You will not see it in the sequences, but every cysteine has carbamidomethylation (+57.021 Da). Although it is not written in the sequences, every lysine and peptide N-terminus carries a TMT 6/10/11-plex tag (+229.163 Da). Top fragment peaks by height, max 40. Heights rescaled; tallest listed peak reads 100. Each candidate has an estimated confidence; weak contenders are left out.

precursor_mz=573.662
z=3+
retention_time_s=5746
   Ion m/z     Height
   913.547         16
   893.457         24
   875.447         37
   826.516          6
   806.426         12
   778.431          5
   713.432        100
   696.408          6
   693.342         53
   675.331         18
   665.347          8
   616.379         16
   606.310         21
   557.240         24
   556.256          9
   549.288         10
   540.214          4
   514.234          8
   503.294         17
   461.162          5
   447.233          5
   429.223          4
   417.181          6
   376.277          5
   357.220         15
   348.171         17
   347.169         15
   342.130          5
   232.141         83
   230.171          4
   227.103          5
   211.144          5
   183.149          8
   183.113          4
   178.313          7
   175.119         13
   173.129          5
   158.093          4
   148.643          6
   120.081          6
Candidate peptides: {"DGFGSISLPLTNLR": 0.99}
Modifications: only the fixed ones
Elemental formula: C74[13C]4H128N19[15N]O23
Monoisotopic mass: 1717.9566 Da
Intensity explained: 65%
Observed mass: 1717.964 Da
Residues the ladder does not order: D1-F3, T11-L13
Marked peaks: y1 at 175.119, y4 at 503.294, y5 at 616.379, y6 at 713.432, y6^2 at 357.220, y7 at 826.516, y8 at 913.547, b3 at 549.288, b4 at 606.310, b5 at 693.342, b6 at 806.426, b7 at 893.457, y1-NH3 at 158.093, y6-NH3 at 696.408, b5-H2O at 675.331, b7-H2O at 875.447, a5 at 665.347, a6 at 778.431, int(LP-CO) at 183.149, int(LP) at 211.144, imm. F at 120.081, cleaved tag at 230.171

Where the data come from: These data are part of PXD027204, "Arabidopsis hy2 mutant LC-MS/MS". The biological source of the sample is Arabidopsis thaliana. Sample details: strain: Col-4; material: seedlings; genotype: wild type; medium: half-strength Murashige and Skoog, 1% sucrose, agar; fraction: 5. Protein cleavage by trypsin. Spectra from Orbitrap Fusion Lumos, fragmentation method HCD.